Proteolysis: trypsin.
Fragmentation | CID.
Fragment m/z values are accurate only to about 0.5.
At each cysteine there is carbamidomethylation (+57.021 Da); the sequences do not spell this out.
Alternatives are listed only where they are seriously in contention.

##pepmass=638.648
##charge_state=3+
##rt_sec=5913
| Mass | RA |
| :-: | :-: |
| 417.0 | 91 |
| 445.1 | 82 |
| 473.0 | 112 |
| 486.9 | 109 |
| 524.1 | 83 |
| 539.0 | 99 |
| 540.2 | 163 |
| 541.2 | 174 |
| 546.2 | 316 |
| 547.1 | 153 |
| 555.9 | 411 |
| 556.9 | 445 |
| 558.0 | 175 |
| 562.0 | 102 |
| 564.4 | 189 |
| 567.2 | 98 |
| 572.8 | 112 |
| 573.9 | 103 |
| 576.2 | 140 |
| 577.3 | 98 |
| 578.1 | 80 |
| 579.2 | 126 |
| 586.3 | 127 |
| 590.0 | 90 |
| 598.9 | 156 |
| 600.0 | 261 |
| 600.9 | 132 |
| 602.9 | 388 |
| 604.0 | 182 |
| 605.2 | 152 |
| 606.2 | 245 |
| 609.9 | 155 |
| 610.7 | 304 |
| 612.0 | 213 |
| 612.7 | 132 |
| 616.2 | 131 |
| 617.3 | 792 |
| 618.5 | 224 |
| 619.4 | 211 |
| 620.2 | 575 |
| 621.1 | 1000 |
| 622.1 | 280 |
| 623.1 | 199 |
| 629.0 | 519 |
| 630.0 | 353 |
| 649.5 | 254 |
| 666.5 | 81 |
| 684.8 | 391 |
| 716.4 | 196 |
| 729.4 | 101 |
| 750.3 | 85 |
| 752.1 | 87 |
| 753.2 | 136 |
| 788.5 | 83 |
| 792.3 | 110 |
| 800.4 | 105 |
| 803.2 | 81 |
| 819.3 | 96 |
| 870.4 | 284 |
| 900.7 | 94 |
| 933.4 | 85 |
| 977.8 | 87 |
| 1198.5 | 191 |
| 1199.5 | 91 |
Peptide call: YLNTMEFIDAVAEELR
Est. probability: 90%
Other candidates: n/a
PTMs: none; Formula: C85H132N20O28S; Monoisotopic mass: 1912.9241 Da; Bonds covered: 7 of 15; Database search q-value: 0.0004; Residues the ladder does not order: Y1-L2, N3-D9, E14-L15
Peak identities:
mz,ion
417.0,y3
546.2,y4
547.1,y4 M+1
564.4,b9++
600.0,b10++
606.2,b5-NH3
617.3,y5
649.5,b11++
684.8,b12++
716.4,y6
819.3,y14++
870.4,b15++
1198.5,b10
1199.5,b10 M+1